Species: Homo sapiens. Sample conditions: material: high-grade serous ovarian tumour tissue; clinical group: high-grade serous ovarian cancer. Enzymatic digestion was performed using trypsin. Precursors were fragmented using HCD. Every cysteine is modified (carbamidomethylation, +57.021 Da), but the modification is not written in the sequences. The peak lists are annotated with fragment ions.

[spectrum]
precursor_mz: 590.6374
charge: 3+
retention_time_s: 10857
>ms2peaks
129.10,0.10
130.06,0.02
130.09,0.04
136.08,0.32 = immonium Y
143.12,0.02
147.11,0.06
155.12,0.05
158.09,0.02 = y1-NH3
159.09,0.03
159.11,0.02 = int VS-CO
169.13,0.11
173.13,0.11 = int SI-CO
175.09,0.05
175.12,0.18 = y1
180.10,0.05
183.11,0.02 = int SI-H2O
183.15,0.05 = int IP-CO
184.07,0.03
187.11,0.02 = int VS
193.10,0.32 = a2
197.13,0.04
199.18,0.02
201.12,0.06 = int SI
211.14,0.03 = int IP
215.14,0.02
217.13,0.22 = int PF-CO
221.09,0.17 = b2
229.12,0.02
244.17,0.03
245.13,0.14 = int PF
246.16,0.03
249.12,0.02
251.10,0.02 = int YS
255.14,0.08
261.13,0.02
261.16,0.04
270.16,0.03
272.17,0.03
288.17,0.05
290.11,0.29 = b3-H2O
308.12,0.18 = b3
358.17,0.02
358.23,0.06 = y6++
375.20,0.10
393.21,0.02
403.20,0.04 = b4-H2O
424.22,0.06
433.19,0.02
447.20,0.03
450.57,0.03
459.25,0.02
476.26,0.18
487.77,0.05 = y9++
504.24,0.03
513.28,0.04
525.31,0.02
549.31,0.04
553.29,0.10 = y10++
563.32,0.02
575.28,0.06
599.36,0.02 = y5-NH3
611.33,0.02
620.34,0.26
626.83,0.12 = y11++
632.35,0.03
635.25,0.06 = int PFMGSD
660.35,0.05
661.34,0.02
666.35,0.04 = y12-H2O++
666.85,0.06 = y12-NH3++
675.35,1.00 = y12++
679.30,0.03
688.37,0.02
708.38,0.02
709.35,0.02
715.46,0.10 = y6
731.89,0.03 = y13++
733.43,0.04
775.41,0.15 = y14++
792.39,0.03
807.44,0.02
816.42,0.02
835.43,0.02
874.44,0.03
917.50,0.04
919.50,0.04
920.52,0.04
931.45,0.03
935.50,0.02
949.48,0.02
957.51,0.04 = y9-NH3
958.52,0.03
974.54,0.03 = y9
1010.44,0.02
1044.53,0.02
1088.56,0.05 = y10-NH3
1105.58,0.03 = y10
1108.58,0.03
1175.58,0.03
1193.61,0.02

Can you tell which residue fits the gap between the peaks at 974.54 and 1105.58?
Difference 131.04, in line with methionine (M) (residue mass 131.04).

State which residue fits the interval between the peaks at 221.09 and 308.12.
With a residue mass of 87.03, serine (S) matches the gap of 87.03.

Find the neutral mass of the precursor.
First m/z − 1.00728, then × 3: 1768.890 Da.

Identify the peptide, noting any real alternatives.
GYSIPFMGSDVSVVRR
Conf.: 99%

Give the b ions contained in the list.
b2 and b3.

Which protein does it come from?
Saccharopine dehydrogenase-like oxidoreductase (SCCPDH, Q8NBX0), residues 243 to 258.

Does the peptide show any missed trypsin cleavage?
Yes, 1: after R15.